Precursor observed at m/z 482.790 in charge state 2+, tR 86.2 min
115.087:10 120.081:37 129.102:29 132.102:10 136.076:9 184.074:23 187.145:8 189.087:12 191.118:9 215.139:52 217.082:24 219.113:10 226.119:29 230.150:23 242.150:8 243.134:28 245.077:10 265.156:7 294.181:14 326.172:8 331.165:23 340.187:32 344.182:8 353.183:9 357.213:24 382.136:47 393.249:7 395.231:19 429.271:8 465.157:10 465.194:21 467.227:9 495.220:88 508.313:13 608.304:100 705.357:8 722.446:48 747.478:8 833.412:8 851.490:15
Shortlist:
- LETLITKF [very high, 99%]
Modified residues: none | Molecular formula: C46H77N9O13 | Calculated mass: 963.5641 Da | Bond coverage: 6 of 7 | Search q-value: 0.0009 | Source protein: F-box only protein 8 (FBXO8, Q9NRD0) | Taxon: Homo sapiens | Order not fixed by the main ion series: K7-F8
Fragment matches: 120.081 = imm F; 215.139 = a2+; 243.134 = b2+; 294.181 = y2+; 326.172 = b3-H2O+; 344.182 = b3+; 395.231 = y3+; 429.271 = int TLIT; 508.313 = y4+; 722.446 = y6+; 851.490 = y7+

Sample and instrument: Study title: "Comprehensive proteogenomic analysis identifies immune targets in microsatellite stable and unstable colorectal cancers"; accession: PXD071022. Organism: Homo sapiens. Recorded for this sample: material: primary tumor tissue (large intestine); clinical group: colorectal adenocarcinoma; extract: HLA class I peptides (W6/32 immunoprecipitation). The analysis was done without digesting the sample with a protease. Spectra from Orbitrap Ascend.